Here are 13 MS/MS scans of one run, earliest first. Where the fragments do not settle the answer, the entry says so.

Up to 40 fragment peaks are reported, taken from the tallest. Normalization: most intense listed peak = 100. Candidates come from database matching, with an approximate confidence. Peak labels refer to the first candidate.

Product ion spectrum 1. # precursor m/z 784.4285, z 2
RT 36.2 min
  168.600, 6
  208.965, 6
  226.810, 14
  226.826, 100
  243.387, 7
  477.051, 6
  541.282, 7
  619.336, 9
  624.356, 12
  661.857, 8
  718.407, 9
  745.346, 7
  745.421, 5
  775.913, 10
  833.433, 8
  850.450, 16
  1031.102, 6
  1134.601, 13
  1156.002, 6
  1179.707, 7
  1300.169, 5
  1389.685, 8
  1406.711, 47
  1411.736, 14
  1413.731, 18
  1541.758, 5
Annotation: y7 = 850.450 | y10 = 1134.601 | y5 = 624.356 | precursor-NH3++ = 775.913 | b3 = 619.336 | b4 = 718.407 | b9++ = 661.857 | y7-NH3 = 833.433 | b7++ = 541.282
Top candidate: [TMTpro]-EGQVPEHIQAR
Assignment confidence: confident, 99%
Modifications: a TMTpro tag on the N-terminus | Calculated monoisotopic mass: 1566.8439 Da | Precursor error: -0.9 ppm | Precursor neutral mass: 1566.842 Da

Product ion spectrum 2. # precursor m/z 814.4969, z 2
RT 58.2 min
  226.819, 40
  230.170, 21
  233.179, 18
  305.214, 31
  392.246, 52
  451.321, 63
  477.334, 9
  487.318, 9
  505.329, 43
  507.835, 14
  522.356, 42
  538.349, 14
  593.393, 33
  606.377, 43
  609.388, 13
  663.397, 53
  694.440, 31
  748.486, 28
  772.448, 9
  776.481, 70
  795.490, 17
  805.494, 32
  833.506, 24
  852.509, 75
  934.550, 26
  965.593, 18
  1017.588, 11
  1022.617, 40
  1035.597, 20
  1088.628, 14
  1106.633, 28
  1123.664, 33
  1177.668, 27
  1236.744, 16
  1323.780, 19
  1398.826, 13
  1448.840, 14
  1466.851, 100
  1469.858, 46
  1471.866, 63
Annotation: y6 = 852.509 | b5 = 776.481 | y1 = 451.321 | b4 = 663.397 | b1 = 392.246 | b3 = 606.377 | b2 = 505.329 | y2 = 522.356 | y8 = 1022.617 | y3 = 593.393 | y9 = 1123.664 | precursor-H2O++ = 805.494 | y4 = 694.440 | intact tag = 305.214 | b9 = 1106.633 | a5 = 748.486 | b10 = 1177.668 | b7 = 934.550 | b6 = 833.506 | b8 = 1035.597 | y7 = 965.593 | y5 = 795.490 | y10 = 1236.744 | b9-H2O = 1088.628 | b8-H2O = 1017.588 | a2 = 477.334 | b2-H2O = 487.318
Top candidate: [TMTpro]-SLTGIGTTAAK[TMTpro]
Assignment confidence: confident, 99%
Modifications: a TMTpro tag on the N-terminus and a TMTpro tag on K11 | Calculated monoisotopic mass: 1626.9802 Da | Precursor error: -0.6 ppm | Precursor neutral mass: 1626.979 Da

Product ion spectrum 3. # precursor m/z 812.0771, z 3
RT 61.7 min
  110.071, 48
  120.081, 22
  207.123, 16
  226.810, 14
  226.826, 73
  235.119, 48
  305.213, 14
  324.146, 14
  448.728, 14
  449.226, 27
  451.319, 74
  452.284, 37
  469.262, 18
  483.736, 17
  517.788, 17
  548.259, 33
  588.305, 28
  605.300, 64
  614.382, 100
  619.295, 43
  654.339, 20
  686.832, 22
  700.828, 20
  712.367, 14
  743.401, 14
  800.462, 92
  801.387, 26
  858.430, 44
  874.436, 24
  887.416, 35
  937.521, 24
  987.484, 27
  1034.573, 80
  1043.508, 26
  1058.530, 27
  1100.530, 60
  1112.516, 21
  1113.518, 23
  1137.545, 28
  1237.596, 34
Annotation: y2 = 614.382 | y3 = 800.462 | y5 = 1034.573 | y1 = 451.319 | b7 = 1100.530 | H immonium = 110.071 | internal-PH = 235.119 | b4 = 858.430 | b8++ = 619.295 | b1 = 452.284 | b8 = 1237.596 | b6 = 1043.508 | y4 = 937.521 | F immonium = 120.081 | b9++ = 700.828 | y4++ = 469.262 | y5++ = 517.788 | internal-PH-CO = 207.123 | intact tag = 305.213 | internal-HW = 324.146 | b3 = 743.401
Top candidate: [TMTpro]-FYQDGQGHYPHWYK[TMTpro]
Assignment confidence: confident, 99%
Modifications: a TMTpro tag on the N-terminus and a TMTpro tag on K14 | Calculated monoisotopic mass: 2433.2151 Da | Precursor error: -2.3 ppm | Precursor neutral mass: 2433.209 Da

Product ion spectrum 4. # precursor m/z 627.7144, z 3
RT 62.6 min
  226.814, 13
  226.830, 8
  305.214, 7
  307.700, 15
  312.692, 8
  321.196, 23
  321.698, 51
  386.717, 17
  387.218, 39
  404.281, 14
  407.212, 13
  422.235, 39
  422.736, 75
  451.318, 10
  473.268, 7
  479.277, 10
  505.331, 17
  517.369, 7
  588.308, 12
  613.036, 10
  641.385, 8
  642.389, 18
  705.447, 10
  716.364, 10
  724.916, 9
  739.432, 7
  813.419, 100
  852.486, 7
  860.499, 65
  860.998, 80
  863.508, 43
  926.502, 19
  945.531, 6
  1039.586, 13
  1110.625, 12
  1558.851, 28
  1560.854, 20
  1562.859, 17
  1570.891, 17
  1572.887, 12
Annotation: b9-H2O++ = 642.389 | b1 = 404.281 | b4 = 705.447 | y1 = 451.318 | intact tag = 305.214 | b2 = 517.369 | y10++ = 739.432 | y5-NH3++ = 473.268 | y5-NH3 = 945.531
Top candidate: [TMTpro]-VLSTLTPREEK[TMTpro]
Assignment confidence: fairly confident, 90%
Modifications: a TMTpro tag on the N-terminus and a TMTpro tag on K11 | Calculated monoisotopic mass: 1880.1228 Da | Precursor error: -0.8 ppm | Precursor neutral mass: 1880.121 Da
Probably co-isolated: [TMTpro]-ISHMALLPQGQVER, charge 3, m/z 628.35; its peaks: b2 = 505.331 | y5 = 588.308 | y7 = 813.419 | y8 = 926.502 | y9 = 1039.586 | y10 = 1110.625

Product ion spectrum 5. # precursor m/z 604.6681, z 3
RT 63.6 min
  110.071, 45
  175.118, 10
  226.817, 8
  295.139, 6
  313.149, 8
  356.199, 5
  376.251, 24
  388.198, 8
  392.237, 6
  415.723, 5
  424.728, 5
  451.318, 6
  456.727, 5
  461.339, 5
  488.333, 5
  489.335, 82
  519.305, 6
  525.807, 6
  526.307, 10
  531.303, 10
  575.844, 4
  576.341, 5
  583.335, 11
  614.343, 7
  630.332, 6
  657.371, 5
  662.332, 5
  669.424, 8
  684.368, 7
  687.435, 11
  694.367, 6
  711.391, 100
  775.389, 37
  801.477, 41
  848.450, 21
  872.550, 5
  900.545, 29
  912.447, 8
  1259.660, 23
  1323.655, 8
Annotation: y6-CH4SO = 711.391 | b2 = 489.335 | H immonium = 110.071 | b5 = 801.477 | y6 = 775.389 | b6 = 900.545 | b1 = 376.251 | y11-CH4SO = 1259.660 | y7-CH4SO = 848.450 | b4 = 687.435 | precursor-CH4SO+++ = 583.335 | y4 = 531.303 | y1 = 175.118 | y11 = 1323.655 | b4-H2O = 669.424 | internal-PTN = 313.149 | y6++ = 388.198 | y7 = 912.447 | y5-CH4SO = 614.343 | internal-PTN-H2O = 295.139 | b7++ = 519.305 | y11-CH4SO++ = 630.332 | a6 = 872.550 | a2 = 461.339 | y6-CH4SO++ = 356.199 | y7-CH4SO++ = 424.728 | y11++ = 662.332 | y7++ = 456.727
Top candidate: [TMTpro]-AIPTNVHPM[Oxidation]GWLR
Assignment confidence: confident, 99%
Modifications: a TMTpro tag on the N-terminus and oxidation on M9 | Calculated monoisotopic mass: 1810.9837 Da | Precursor error: -0.7 ppm | Precursor neutral mass: 1810.982 Da

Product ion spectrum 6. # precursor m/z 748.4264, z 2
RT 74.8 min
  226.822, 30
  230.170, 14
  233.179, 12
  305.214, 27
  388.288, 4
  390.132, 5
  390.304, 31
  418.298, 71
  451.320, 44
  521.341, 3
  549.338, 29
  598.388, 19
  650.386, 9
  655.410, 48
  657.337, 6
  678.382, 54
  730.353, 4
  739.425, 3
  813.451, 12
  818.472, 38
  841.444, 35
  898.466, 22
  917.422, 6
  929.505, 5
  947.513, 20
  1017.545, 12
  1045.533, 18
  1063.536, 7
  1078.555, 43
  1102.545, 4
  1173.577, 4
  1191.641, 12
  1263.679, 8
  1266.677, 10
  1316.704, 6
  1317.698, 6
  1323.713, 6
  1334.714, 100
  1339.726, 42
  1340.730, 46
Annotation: b1 = 418.298 | b3 = 678.382 | y3 = 655.410 | y1 = 451.320 | y6 = 1078.555 | y4 = 818.472 | b4 = 841.444 | a1 = 390.304 | b2 = 549.338 | intact tag = 305.214 | b5 = 898.466 | y5 = 947.513 | y2 = 598.388 | b6 = 1045.533 | a4 = 813.451 | a6 = 1017.545 | a3 = 650.386 | y5-H2O = 929.505 | a2 = 521.341 | precursor-H2O++ = 739.425
Top candidate: [TMTpro]-IMEYGFK[TMTpro]
Assignment confidence: confident, 99%
Modifications: a TMTpro tag on the N-terminus and a TMTpro tag on K7 | Calculated monoisotopic mass: 1494.8402 Da | Precursor error: -1.3 ppm | Precursor neutral mass: 1494.838 Da

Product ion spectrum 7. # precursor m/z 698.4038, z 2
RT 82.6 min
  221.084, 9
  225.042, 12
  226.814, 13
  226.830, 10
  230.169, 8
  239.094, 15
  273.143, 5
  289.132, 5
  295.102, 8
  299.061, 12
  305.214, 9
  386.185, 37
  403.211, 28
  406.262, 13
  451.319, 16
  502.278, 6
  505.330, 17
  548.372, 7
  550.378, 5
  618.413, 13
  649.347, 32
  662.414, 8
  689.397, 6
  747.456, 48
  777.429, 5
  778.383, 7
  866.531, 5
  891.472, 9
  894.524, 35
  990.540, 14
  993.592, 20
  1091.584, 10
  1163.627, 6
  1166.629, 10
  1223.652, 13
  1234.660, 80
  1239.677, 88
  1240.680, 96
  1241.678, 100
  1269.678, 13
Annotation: b4 = 747.456 | y3-NH3 = 386.185 | b5 = 894.524 | y5 = 649.347 | y3 = 403.211 | b6 = 993.592 | b2 = 505.330 | y8 = 990.540 | b1 = 406.262 | b3 = 618.413 | intact tag = 305.214 | y7 = 891.472 | y6 = 778.383 | y4 = 502.278 | precursor-H2O++ = 689.397 | a5 = 866.531 | y2-NH3 = 289.132
Top candidate: [TMTpro]-TVLEFVPMR
Assignment confidence: confident, 99%
Modifications: a TMTpro tag on the N-terminus | Calculated monoisotopic mass: 1394.7916 Da | Precursor error: +1.0 ppm | Precursor neutral mass: 1394.793 Da

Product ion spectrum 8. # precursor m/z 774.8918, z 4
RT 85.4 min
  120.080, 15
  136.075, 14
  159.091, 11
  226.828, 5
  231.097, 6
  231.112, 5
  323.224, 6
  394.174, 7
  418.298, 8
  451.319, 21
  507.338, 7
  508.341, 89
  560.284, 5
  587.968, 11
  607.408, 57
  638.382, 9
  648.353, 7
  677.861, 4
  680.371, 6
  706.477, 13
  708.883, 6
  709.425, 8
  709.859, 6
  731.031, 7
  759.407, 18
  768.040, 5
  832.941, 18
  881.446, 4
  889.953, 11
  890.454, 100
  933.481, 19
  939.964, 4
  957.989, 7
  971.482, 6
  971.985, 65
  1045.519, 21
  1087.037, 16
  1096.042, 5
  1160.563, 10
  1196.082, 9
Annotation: y1 = 451.319 | b6 = 933.481 | F immonium = 120.080 | W immonium = 159.091 | b3 = 648.353 | y10++ = 709.859 | y10-CH4SO++ = 677.861 | y15++ = 939.964
Top candidate: [TMTpro]-DVEVGEWVAAFGNPFGHGHSM[Oxidation]TK[TMTpro]
Assignment confidence: tentative, 60%
Other candidates: another sequence or form (tentative, 40%)
Precursor neutral mass: 3095.538 Da

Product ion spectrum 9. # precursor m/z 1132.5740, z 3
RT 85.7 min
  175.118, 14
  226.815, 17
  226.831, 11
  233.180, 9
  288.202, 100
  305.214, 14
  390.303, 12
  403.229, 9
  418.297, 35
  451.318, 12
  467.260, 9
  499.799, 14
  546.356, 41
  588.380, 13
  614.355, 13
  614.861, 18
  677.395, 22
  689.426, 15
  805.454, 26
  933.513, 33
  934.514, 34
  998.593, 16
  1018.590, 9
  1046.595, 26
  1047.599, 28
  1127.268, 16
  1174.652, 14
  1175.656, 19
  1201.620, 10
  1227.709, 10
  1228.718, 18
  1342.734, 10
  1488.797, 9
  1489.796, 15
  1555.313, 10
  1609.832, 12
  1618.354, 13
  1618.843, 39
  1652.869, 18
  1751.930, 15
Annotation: y8 = 1228.718 | y8++ = 614.861 | y3 = 689.426 | intact tag = 305.214 | y2 = 588.380 | y1 = 451.318 | y6 = 1018.590
Top candidate: [TMTpro]-EFFGSSQLSQFM[Oxidation]DQTNPLSEITHK[TMTpro]
Assignment confidence: tentative, 60%
Other candidates: another sequence or form (tentative, 40%)
Precursor neutral mass: 3394.700 Da
Probably co-isolated: [TMTpro]-LQMQQLQQNNIVYFDLDK[TMTpro]YDIR, charge 3, m/z 1131.94; its peaks: y1 = 175.118 | y2 = 288.202 | y3 = 403.229 | b2 = 546.356 | b3 = 677.395 | b4 = 805.454 | b5 = 933.513 | y5 = 998.593 | b6 = 1046.595 | b7 = 1174.652 | y9 = 1488.797

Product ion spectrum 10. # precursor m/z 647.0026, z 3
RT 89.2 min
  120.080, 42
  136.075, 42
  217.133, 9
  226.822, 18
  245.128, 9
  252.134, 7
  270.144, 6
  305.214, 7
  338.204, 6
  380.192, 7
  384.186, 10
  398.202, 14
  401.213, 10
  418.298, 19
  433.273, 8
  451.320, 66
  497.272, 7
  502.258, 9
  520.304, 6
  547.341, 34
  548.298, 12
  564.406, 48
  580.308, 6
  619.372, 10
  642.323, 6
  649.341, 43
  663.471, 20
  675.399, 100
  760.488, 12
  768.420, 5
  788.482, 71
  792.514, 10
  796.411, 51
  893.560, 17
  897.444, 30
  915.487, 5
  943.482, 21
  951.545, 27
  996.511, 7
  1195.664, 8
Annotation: b4 = 796.411 | b3 = 649.341 | F immonium = 120.080 | y7 = 897.444 | b5 = 943.482 | y3-NH3 = 384.186 | y3 = 401.213 | y4 = 502.258 | b1 = 433.273 | y8 = 996.511 | intact tag = 305.214 | b2 = 520.304 | a4 = 768.420 | a5 = 915.487
Top candidate: [TMTpro]-QSEFFVTFFTPER
Assignment confidence: confident, 99%
Modifications: a TMTpro tag on the N-terminus | Calculated monoisotopic mass: 1937.9848 Da | Precursor error: +0.6 ppm | Precursor neutral mass: 1937.986 Da
Probably co-isolated: [TMTpro]-LEQIYPFPATQVTEVLK[TMTpro], charge 4, m/z 646.88; its peaks: y1 = 451.320 | b2 = 547.341 | y2 = 564.406 | y3 = 663.471 | b3 = 675.399 | b4 = 788.482 | y4 = 792.514 | y5 = 893.560 | b5 = 951.545 | b7 = 1195.664

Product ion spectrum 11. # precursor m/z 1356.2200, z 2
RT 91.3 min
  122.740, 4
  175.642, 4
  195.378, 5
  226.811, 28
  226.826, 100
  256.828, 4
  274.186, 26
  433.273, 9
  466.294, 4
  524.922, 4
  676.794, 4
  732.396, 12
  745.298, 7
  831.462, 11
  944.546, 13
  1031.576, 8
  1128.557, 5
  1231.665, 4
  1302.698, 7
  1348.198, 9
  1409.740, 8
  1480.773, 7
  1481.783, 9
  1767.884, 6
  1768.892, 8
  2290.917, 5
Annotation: y2 = 274.186 | b7 = 944.546 | b5 = 732.396 | b6 = 831.462 | b1 = 433.273 | y14 isotope = 1481.783 | b8 = 1031.576 | y17 isotope = 1768.892 | y13 = 1409.740 | y14 = 1480.773 | b11 = 1302.698 | y17 = 1767.884 | y10 = 1128.557 | b10 = 1231.665
Top candidate: [TMTpro]-QGGGQVISAEAPLASLFGYATDVR
Assignment confidence: fairly confident, 90%
Modifications: a TMTpro tag on the N-terminus | Calculated monoisotopic mass: 2710.4251 Da | Precursor error: +0.1 ppm | Precursor neutral mass: 2710.425 Da

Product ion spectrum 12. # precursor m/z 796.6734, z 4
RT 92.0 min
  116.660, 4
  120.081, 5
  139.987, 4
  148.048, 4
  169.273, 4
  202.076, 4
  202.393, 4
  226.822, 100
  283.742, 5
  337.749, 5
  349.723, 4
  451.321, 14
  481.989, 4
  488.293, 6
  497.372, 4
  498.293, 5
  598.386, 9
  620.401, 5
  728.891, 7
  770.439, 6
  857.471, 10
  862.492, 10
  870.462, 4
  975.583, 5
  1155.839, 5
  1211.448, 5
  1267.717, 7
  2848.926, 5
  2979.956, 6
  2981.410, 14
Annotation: y1 = 451.321 | b5 = 862.492 | y5 = 857.471 | y2 = 598.386 | y9 = 1267.717 | y4 = 770.439 | F immonium = 120.081 | b6 = 975.583 | b3 = 620.401 | internal-PTVIS = 498.293
Top candidate: [TMTpro]-TTLNQLGYNFEM[Oxidation]AIPTVISGDFK[TMTpro]
Assignment confidence: fairly confident, 90%
Modifications: a TMTpro tag on the N-terminus, oxidation on M12 and a TMTpro tag on K23 | Calculated monoisotopic mass: 3182.6819 Da | Precursor error: -5.5 ppm | Precursor neutral mass: 3182.664 Da

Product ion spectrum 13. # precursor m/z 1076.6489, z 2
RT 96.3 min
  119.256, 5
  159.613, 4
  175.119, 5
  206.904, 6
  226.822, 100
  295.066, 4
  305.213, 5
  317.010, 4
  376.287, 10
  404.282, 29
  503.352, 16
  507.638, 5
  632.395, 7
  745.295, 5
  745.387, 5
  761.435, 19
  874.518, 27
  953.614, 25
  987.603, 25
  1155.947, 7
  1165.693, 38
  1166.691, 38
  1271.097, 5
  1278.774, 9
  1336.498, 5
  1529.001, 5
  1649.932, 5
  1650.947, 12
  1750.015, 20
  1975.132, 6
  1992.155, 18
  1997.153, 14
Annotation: y11 isotope = 1166.691 | y11 = 1165.693 | b1 = 404.282 | b5 = 874.518 | b6 = 987.603 | y9 = 953.614 | b4 = 761.435 | b2 = 503.352 | a1 = 376.287 | y12 = 1278.774 | b3 = 632.395 | y1 = 175.119 | intact tag = 305.213 | y15 = 1649.932
Top candidate: [TMTpro]-VVEELIPDLLPLGSVVR
Assignment confidence: confident, 99%
Modifications: a TMTpro tag on the N-terminus | Calculated monoisotopic mass: 2151.2839 Da | Precursor error: -0.3 ppm | Precursor neutral mass: 2151.283 Da

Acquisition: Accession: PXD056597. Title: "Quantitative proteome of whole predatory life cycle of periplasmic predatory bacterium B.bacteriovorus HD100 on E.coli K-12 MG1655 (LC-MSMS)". Sample: Bdellovibrio bacteriovorus HD100. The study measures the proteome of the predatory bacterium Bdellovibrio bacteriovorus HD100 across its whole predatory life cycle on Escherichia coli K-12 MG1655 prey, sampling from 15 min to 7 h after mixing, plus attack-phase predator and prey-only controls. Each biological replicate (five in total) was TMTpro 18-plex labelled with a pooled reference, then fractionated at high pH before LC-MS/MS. Sample conditions: strain: HD100 and K-12 MG1655; material: cell pellet; genotype: wild type; medium: Ca/HEPES buffer. The proteins underwent trypsin digestion. Instrument of acquisition: Orbitrap Fusion Lumos.